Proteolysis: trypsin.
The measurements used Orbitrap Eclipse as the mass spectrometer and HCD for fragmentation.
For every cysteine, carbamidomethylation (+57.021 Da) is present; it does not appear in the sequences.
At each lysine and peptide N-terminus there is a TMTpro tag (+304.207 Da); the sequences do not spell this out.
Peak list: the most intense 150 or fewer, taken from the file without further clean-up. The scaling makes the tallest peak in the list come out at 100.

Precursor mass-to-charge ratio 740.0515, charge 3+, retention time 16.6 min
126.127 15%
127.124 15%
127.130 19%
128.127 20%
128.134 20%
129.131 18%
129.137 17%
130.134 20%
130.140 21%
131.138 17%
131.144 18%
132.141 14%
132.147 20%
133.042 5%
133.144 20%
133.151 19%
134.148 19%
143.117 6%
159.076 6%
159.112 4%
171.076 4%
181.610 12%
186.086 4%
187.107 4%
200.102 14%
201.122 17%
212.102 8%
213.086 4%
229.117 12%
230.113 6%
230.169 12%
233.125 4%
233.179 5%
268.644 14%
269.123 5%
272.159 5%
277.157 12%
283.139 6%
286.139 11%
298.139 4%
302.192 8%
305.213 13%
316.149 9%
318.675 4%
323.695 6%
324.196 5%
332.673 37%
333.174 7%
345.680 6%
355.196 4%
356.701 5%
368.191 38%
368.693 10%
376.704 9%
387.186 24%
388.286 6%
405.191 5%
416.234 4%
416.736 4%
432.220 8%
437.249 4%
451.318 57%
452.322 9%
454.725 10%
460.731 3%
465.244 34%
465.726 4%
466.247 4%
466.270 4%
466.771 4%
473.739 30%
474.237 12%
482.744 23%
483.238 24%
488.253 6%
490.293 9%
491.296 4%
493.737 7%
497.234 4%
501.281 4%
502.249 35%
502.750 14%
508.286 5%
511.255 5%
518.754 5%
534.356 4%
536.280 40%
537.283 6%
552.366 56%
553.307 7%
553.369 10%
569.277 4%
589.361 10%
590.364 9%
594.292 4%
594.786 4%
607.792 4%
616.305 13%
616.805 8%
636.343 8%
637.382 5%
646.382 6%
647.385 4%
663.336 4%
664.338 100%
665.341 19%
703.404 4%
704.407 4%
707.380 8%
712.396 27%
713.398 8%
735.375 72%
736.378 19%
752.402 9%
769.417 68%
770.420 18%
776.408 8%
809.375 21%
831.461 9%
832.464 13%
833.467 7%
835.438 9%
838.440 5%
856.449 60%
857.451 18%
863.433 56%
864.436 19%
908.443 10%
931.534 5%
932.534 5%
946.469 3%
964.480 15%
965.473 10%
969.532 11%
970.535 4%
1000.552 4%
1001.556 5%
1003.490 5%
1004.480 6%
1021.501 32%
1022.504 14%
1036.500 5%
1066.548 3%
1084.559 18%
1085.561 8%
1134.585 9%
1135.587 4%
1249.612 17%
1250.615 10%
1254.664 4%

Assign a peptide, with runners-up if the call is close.
CAQAQTGIDLSGCTK
Probability: 99%
Not ruled out: none

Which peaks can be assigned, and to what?
126.127 is tag reporter; 127.124 is tag reporter; 127.130 is tag reporter; 128.127 is tag reporter; 128.134 is tag reporter; 129.131 is tag reporter; 129.137 is tag reporter; 130.134 is tag reporter; 130.140 is tag reporter; 131.138 is tag reporter; 131.144 is tag reporter; 132.141 is tag reporter; 132.147 is tag reporter; 133.042 is imm. C(cam); 133.144 is tag reporter; 133.151 is tag reporter; 134.148 is tag reporter; 159.076 is TG internal; 200.102 is AQ internal; 201.122 is LS internal; 212.102 is QT-H2O internal; 229.117 is ID internal; 230.113 is QT internal; 272.159 is TGI internal; 286.139 is GID internal; 298.139 is DLS-H2O internal; 305.213 is tag ion; 316.149 is DLS internal; 356.701 is y3²⁺; 387.186 is TGID internal; 437.249 is a1; 451.318 is y1; 452.322 is y1+i; 465.244 is b1; 466.247 is b1+i; 508.286 is a2; 534.356 is y2-H2O; 536.280 is b2; 537.283 is b2+i; 552.366 is y2; 553.369 is y2+i; 636.343 is a3; 664.338 is b3; 665.341 is b3+i; 707.380 is a4; 712.396 is y3; 713.398 is y3+i; 735.375 is b4; 736.378 is b4+i; 769.417 is y4; 770.420 is y4+i; 835.438 is a5; 838.440 is y5-H2O; 856.449 is y5; 857.451 is y5+i; 863.433 is b5; 864.436 is b5+i; 946.469 is b6-H2O; 964.480 is b6; 969.532 is y6; 970.535 is y6+i; 1003.490 is b7-H2O; 1004.480 is b7-NH3; 1021.501 is b7; 1022.504 is b7+i; 1066.548 is y7-H2O; 1084.559 is y7; 1085.561 is y7+i; 1134.585 is b8; 1135.587 is b8+i; 1249.612 is b9; 1250.615 is b9+i; 1254.664 is y9

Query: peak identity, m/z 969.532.
Identity of m/z 969.532: y6 - the last 6 residues (LSGCTK), charge 1+.

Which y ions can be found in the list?
y1, y2, y3, y4, y5, y6, y7 and y9.

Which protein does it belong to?
Cell cycle and apoptosis regulator protein 2 (CCAR2, Q8N163), residues 387 to 401.

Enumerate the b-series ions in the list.
b1, b2, b3, b4, b5, b6, b7, b8 and b9.